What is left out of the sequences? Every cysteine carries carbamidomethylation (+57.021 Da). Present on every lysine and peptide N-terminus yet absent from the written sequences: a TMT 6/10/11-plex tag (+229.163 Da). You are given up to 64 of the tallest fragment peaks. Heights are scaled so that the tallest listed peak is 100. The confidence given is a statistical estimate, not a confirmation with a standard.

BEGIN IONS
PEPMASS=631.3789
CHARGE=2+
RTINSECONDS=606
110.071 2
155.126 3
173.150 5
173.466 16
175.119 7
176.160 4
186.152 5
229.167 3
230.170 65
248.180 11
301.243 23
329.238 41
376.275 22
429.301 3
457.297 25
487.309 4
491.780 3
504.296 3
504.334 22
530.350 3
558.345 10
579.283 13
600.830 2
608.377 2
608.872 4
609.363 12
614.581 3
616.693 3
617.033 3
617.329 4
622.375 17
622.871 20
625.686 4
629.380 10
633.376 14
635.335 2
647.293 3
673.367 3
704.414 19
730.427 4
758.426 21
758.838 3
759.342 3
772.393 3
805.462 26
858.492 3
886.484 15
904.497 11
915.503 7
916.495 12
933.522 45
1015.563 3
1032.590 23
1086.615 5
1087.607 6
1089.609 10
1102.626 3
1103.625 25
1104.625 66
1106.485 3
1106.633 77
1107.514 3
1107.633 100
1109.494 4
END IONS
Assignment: VQTAEQK
ID confidence: 99%
Modified residues: only the fixed ones
Molecular formula: C49[13C]8H98N12[15N]2O17
Theoretical neutral mass: 1260.7443 Da
Precursor error: -0.9 ppm
Explained intensity: 48%
Backbone bonds with an ion: 6 of 6
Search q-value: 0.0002
Source protein: UPF0045 protein ECM15-like protein (CTHT_0024790, G0S5M4)
Residues: 96-102
Species: Chaetomium thermophilum
Peak assignments:
230.170: intact tag
933.522: y6
329.238: b1
805.462: y5
457.297: b2
301.243: a1
376.275: y1
504.334: y2
758.426: b5
622.871: prec-NH3 2+
704.414: y4
622.375: prec-H2O 2+
886.484: b6
633.376: y3
916.495: y6-NH3
558.345: b3
629.380: b4
915.503: y6-H2O
487.309: y2-NH3
730.427: a5
530.350: a3
429.301: a2
858.492: a6

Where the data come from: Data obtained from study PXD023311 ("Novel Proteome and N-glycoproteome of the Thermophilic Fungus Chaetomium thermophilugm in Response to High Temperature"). Organism of origin: Thermochaetoides thermophila. Sample details: strain: CGMCC 3.17990; material: mycelium; medium: CCM medium; time: 3 days growth; temperature: 30, 50 and 55 °C mixed in one TMT set; fraction: 15. enzyme=trypsin. Acquisition: HCD on Q Exactive Plus.